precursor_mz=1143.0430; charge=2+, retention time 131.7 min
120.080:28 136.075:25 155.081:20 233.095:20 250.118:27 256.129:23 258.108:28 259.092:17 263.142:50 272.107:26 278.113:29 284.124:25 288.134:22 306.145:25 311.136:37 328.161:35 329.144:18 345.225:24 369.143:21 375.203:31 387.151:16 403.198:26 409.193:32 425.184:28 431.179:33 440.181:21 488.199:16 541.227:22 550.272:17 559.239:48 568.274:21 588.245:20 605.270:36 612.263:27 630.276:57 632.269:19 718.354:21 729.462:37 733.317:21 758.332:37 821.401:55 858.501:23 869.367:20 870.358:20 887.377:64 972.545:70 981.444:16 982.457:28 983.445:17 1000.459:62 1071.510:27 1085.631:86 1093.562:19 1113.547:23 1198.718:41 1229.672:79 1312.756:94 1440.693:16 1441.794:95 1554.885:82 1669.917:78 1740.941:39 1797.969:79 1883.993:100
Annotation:
immonium F: 120.080
immonium Y: 136.075
b2-H2O: 155.081
y2: 263.142
b3-H2O: 284.124
internal FGT-H2O: 288.134
internal FGT: 306.145
internal EQA-H2O: 311.136
internal QAQ: 328.161
internal EQA: 329.144
internal EEQ-H2O: 369.143
internal EEQ: 387.151
y4-H2O: 403.198
internal NYF: 425.184
b4: 431.179
internal TEEQ: 488.199
b5-H2O: 541.227
y5-H2O: 550.272
b5: 559.239
y5: 568.274
b6-H2O: 612.263
b6: 630.276
b7: 758.332
b8-H2O: 869.367
b8-NH3: 870.358
b8: 887.377
b9-H2O: 982.457
b9-NH3: 983.445
b9: 1000.459
b10: 1113.547
b13: 1440.693
Candidate: ATEEQAQELLNNVNYFGTML
ID confidence: 99%
Monoisotopic mass: 2284.0682 Da; Precursor mass error: +1.4 ppm; Cleavages seen: 10 of 19; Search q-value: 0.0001; Protein match: Phosphate acetyltransferase (pta, P65862); Species: Staphylococcus aureus; Specificity: one end was not made by the enzyme; Order not shown by the fragments: A1-E4, N11-V13, N14-Y15, F16-T18, M19-L20

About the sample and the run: The sample under study is from Staphylococcus aureus. 100 µg protein reduced (DTT), alkylated (iodoacetamide), trypsin digested, C18 cleaned; 500 ng on 50 cm PepMap C18 nanoLC, 155 min gradient; Orbitrap Fusion Lumos DDA, HCD, MS1 120k, MS2 30k. The proteins had been digested by trypsin. MS instrument: Orbitrap Fusion Lumos.